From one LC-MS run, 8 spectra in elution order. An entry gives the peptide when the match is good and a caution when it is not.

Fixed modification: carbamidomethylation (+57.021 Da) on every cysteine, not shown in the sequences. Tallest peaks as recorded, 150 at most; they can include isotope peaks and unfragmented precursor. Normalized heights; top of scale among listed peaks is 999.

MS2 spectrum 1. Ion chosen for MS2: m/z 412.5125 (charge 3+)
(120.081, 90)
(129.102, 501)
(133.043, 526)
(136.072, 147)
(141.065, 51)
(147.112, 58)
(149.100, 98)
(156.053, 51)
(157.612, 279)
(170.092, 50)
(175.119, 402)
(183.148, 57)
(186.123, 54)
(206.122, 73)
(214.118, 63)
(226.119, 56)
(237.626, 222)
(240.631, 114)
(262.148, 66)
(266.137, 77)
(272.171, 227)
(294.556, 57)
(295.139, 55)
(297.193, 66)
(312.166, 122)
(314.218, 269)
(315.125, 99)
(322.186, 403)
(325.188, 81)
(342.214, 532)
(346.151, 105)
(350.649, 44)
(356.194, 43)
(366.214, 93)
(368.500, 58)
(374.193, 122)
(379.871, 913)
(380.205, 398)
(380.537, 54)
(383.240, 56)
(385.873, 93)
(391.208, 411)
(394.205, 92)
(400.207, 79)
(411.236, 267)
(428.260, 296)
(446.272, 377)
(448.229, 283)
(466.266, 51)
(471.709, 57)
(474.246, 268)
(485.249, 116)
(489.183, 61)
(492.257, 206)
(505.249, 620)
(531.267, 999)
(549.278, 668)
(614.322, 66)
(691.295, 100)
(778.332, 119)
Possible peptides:
1. KGGVSCGTS[Phospho]FR (prob. 98%)
Peak labels:
ion	m/z
y5-H3PO4	549.278
b4	342.214
immonium C(cam)	133.043
y3-H3PO4	391.208
y2	322.186
y1	175.119
a4	314.218
y4-H3PO4	492.257
y5-H2O++	315.125
immonium F	120.081
b4-NH3	325.188
b5-H2O++	206.122
int(GGV)	214.118
y3	489.183
b3-NH3	226.119
b6++	295.139
b2	186.123

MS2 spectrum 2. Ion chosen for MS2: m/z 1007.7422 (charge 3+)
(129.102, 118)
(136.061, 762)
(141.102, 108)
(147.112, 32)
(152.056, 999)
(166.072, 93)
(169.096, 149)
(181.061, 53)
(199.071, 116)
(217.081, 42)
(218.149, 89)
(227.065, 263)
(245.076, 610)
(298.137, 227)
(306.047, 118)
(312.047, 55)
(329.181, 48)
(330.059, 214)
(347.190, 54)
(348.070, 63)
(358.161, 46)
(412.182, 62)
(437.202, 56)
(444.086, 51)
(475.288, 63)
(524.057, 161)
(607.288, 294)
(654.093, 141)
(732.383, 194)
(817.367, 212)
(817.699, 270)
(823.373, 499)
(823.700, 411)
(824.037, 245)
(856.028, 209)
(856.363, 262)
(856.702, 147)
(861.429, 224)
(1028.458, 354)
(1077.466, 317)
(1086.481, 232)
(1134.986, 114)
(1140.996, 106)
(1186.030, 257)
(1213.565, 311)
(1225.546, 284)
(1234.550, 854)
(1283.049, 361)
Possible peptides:
1. EDLPAENGETKTEES[Phospho]PAS[Phospho]DEAGEKEAK (prob. 75%)
2. EDLPAENGETKT[Phospho]EESPAS[Phospho]DEAGEKEAK (prob. 5%)
3. EDLPAENGET[Phospho]KTEESPAS[Phospho]DEAGEKEAK (prob. 5%)
Too few site-determining ions to place the modification firmly.
Peak labels for the leading candidate:
ion	m/z
b2	245.076
y12-H3PO4	1213.565
y12-H3PO4++	607.288
b2-H2O	227.065
int(PAE)	298.137
y8	861.429
y7	732.383
y1-H2O	129.102
y21-H3PO4++	1134.986
y2	218.149
y4	475.288
int(PAEN)	412.182
b4-H2O	437.202
y3	347.190
y3-H2O	329.181
b3	358.161
a2	217.081
y1	147.112

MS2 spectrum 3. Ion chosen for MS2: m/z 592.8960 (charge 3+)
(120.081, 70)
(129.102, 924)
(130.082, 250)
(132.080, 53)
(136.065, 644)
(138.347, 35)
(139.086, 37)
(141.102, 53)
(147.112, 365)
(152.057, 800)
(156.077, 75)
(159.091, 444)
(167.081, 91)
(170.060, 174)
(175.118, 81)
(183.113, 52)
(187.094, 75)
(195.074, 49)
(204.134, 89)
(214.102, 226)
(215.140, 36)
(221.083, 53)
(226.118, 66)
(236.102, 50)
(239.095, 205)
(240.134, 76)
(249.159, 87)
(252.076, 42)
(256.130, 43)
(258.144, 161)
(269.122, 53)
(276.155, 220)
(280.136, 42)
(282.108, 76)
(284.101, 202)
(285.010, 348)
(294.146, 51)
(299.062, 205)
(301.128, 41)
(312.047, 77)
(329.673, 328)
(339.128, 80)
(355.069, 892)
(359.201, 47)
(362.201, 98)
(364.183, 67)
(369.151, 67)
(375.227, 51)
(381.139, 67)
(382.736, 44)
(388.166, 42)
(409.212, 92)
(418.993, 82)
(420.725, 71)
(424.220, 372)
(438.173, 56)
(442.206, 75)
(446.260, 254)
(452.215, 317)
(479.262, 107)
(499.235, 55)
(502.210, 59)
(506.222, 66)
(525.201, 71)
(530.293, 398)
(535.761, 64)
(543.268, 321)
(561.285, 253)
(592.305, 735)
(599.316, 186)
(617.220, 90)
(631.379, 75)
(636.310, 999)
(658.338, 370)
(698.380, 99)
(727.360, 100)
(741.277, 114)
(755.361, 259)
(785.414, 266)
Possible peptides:
1. SSGHS[Phospho]SSELS[Phospho]PDAVEK (prob. 40%)
2. SSGHSSS[Phospho]ELS[Phospho]PDAVEK (prob. 30%)
3. SSGHSS[Phospho]SELS[Phospho]PDAVEK (prob. 20%)
Too few site-determining ions to place the modification firmly.
Peak labels for the leading candidate:
ion	m/z
y1-H2O	129.102
y6	658.338
y1	147.112
y6++	329.673
y4	446.260
y5	561.285
y2	276.155
y2-H2O	258.144
b8-H3PO4	741.277
y7-H3PO4	727.360
b12-H3PO4++	617.220
b6-H3PO4	525.201
y8-H3PO4++	420.725
b4	369.151
y7-H3PO4++	364.183
b5-H3PO4	438.173
y3	375.227

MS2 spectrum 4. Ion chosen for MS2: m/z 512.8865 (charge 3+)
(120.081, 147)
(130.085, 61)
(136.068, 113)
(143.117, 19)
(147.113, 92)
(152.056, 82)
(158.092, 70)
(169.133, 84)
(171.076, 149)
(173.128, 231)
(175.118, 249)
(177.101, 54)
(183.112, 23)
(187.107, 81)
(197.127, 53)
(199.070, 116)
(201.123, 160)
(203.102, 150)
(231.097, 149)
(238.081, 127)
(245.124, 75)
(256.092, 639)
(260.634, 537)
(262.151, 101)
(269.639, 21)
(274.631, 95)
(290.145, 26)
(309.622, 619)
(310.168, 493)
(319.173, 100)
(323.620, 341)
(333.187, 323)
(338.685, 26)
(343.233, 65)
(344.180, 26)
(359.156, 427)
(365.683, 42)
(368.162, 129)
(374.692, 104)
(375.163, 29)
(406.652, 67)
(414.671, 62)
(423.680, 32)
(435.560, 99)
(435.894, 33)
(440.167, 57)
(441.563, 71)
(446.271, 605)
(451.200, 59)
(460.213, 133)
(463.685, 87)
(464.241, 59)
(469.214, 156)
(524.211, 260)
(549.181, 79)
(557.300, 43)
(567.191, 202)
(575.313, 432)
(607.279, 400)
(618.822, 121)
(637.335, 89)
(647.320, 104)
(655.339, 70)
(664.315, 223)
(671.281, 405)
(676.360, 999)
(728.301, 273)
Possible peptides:
1. SRSS[Phospho]S[Phospho]PVTELASR (prob. 35%)
2. S[Phospho]RSSS[Phospho]PVTELASR (prob. 25%)
3. SRS[Phospho]SS[Phospho]PVTELASR (prob. 20%)
4. S[Phospho]RSS[Phospho]SPVTELASR (prob. 5%)
Too few site-determining ions to place the modification firmly.
Peak labels for the leading candidate:
ion	m/z
y6	676.360
y4	446.271
y5	575.313
y3	333.187
y1	175.118
b5-H3PO4	567.191
y2	262.151
y2-NH3	245.124
y1-NH3	158.092
y5-H2O	557.300
y6++	338.685
int(TEL)	344.180

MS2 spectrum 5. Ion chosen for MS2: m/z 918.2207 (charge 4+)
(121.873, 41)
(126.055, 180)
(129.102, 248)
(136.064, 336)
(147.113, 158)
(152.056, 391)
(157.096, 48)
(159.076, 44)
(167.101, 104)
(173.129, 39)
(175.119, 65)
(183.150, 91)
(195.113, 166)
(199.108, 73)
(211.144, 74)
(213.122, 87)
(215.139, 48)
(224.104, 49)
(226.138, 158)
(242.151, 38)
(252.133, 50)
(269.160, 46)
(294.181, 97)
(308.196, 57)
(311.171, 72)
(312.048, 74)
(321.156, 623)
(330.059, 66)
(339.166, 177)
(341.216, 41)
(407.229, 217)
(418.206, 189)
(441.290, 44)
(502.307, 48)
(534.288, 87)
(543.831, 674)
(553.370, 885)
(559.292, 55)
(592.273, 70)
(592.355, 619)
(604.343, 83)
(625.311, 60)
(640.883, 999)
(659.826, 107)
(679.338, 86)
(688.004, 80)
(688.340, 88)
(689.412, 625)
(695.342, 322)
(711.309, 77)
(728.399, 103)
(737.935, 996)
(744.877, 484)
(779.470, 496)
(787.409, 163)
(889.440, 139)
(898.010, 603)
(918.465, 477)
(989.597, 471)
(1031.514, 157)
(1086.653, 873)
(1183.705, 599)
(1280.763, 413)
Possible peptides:
1. KPSKYPLCSADAAVSTTPPGS[Phospho]PPPPPPLPEPPVLK (prob. 90%)
Peak labels:
ion	m/z
y12++	640.883
y14++	737.935
y5	553.370
y10	1086.653
y10++	543.831
y13++	689.412
y11++	592.355
y18-H3PO4++	898.010
y11	1183.705
y7	779.470
b14++	744.877
y9	989.597
y12	1280.763
b13++	695.342
y1-H2O	129.102
int(PP)	195.113
y1	147.113
b17++	889.440
b12++	659.826
int(PPV)	294.181
int(PL-CO)	183.150
int(PPLPE)	534.288
b5	604.343
int(PL)	211.144
int(TP)	199.108
int(PPL)	308.196
int(PPG)	252.133
b3++	157.096
int(SA)	159.076
int(AAV)	242.151

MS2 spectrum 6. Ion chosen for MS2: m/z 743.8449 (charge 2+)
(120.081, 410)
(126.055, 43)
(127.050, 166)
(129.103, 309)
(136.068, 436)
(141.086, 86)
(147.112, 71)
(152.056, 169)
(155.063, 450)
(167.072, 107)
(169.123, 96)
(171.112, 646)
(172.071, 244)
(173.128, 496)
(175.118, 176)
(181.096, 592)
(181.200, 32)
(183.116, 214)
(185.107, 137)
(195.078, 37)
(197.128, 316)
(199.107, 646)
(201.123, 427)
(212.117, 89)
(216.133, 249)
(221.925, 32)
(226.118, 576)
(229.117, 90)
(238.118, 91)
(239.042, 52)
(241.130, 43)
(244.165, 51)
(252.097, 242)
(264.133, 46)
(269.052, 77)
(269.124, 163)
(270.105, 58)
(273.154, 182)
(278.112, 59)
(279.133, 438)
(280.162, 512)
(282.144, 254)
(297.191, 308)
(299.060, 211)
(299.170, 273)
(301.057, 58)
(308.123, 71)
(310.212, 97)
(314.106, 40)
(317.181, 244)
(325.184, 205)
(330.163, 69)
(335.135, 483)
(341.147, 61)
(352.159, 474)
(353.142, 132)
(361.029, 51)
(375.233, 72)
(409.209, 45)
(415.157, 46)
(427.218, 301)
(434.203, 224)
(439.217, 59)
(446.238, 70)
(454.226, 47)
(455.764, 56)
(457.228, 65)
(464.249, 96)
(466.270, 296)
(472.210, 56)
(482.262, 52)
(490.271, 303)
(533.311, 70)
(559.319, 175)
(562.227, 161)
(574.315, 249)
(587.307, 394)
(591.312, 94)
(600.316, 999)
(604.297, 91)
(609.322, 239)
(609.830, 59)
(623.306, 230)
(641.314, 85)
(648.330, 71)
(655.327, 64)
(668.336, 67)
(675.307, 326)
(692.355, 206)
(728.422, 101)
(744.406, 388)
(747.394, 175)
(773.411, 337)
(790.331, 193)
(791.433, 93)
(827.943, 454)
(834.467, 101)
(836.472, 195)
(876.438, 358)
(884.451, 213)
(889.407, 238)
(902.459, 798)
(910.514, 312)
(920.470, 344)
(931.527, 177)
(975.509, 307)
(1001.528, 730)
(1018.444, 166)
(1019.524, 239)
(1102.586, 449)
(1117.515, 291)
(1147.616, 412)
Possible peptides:
1. GNPTVEVDLFTS[Phospho]K (prob. 90%)
2. GNPTVEVDLFT[Phospho]SK (prob. 5%)
Too few site-determining ions to place the modification firmly.
Peak labels for the leading candidate:
ion	m/z
b4-H2O	352.159
immonium F	120.081
y8-H3PO4	920.470
y5	675.307
y1-H2O	129.103
int(PTVE)	427.218
y9	1117.515
y2-H3PO4	216.133
y3-H3PO4	317.181
b2	172.071
b3-NH3	252.097
y11-H3PO4++	609.322
y7	889.407
y6-H3PO4	692.355
y6	790.331
y8	1018.444
b3	269.124
y4	562.227
b4-NH3	353.142
y4-H3PO4	464.249
y7-H3PO4	791.433
int(PTVEVD)	641.314
y1	147.112
int(TVE)	330.163
int(EVDL)	457.228
y3	415.157
a3	241.130
y2	314.106

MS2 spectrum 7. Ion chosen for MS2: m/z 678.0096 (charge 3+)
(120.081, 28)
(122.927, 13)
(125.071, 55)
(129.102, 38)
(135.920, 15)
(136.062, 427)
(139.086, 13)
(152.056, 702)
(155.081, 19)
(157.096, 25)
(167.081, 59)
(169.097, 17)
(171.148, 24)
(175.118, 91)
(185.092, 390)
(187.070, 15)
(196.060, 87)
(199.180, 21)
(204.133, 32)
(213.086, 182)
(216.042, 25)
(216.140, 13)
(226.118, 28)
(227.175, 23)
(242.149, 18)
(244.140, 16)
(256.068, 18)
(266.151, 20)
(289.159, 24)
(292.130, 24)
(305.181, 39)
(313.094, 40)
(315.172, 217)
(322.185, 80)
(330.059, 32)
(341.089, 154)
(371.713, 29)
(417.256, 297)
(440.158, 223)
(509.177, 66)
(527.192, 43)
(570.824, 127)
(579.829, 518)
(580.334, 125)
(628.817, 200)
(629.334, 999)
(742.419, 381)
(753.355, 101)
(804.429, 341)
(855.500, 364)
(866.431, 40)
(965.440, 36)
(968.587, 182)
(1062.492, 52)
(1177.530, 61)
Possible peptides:
1. DPPDPY[Phospho]VSLLLLPDKNR (prob. 65%)
2. DPPDPYVS[Phospho]LLLLPDKNR (prob. 30%)
Too few site-determining ions to place the modification firmly.
Peak labels for the leading candidate:
ion	m/z
y5	629.334
a2	185.092
y6	742.419
y7	855.500
y13++	804.429
y3	417.256
int(PY[Phospho]V)	440.158
y5++	315.172
b2	213.086
y8	968.587
int(PY[Phospho])	341.089
int(PY[Phospho]VSLL)	753.355
y1	175.118
int(PY[Phospho]VS)	527.192
int(PY[Phospho]-CO)	313.094
y6++	371.713
immonium Y(ph)	216.042
y2	289.159
b3-H2O	292.130
int(LL)	227.175
int(LL-CO)	199.180

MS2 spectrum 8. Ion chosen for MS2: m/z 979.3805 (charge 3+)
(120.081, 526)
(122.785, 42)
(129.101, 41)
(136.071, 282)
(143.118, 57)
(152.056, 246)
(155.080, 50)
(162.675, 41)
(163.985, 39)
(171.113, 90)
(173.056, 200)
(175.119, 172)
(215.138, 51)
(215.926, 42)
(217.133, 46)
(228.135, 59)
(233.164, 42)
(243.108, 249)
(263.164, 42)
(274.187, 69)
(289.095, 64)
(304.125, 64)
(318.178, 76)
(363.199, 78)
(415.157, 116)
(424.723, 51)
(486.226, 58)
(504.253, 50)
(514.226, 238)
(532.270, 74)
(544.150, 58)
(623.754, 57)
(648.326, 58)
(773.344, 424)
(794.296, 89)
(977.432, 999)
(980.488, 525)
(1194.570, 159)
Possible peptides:
1. AVFGESGGGGGS[Phospho]GEDEQFLGFGS[Phospho]DEEVR (prob. 50%)
2. AVFGES[Phospho]GGGGGSGEDEQFLGFGS[Phospho]DEEVR (prob. 40%)
Too few site-determining ions to place the modification firmly.
Peak labels for the leading candidate:
ion	m/z
y9-H3PO4	977.432
immonium F	120.081
y7-H3PO4	773.344
y1	175.119
b2	171.113
b3	318.178
y4	532.270
y2	274.187
a2	143.118

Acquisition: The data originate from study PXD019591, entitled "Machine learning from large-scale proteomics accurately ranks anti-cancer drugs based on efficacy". This one is from Homo sapiens. Experimental condition: material: cancer cell line. The proteins underwent trypsin digestion. Instrument | Q Exactive Plus.